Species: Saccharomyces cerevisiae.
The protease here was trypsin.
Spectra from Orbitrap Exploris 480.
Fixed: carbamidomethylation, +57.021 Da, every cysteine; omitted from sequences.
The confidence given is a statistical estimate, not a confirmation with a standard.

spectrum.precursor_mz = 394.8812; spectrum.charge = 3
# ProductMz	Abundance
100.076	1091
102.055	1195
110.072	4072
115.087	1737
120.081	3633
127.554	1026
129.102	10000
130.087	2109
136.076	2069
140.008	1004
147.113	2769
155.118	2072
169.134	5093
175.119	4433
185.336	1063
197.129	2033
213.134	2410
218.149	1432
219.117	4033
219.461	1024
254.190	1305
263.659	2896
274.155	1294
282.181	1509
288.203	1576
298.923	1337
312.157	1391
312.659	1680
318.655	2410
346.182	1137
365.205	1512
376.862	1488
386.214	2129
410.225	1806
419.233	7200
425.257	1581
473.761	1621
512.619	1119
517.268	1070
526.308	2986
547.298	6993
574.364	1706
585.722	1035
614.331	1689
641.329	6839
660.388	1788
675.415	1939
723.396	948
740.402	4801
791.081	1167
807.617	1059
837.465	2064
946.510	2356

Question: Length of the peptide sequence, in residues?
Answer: Residues: 10.

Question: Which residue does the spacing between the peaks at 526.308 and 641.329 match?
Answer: It works out to 115.021, which fits aspartate (D) (residue mass 115.027).

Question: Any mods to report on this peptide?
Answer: Yes, it carries oxidation on M1.

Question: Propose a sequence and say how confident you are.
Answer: M(ox)VVPVDTHIR
Assignment confidence: confident

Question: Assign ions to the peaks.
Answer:
m/z 110.07: H immonium
m/z 175.12: y1
m/z 213.13: y3++
m/z 219.12: a2
m/z 263.66: y4++
m/z 282.18: b3-CH4SO
m/z 288.20: y2
m/z 312.16: internal PVD
m/z 312.66: y5-NH3++
m/z 346.18: b3
m/z 410.23: y7-H2O++
m/z 419.23: y7++
m/z 425.26: y3
m/z 526.31: y4
m/z 641.33: y5
m/z 740.40: y6
m/z 837.47: y7

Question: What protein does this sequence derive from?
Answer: Cytochrome c oxidase subunit 2 (COX2, P00410), residues 167 to 176.

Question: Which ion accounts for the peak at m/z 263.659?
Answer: The ion y4++ accounts for m/z 263.659: the last 4 residues (THIR), charge 2+.

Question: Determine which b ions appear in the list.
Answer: b3.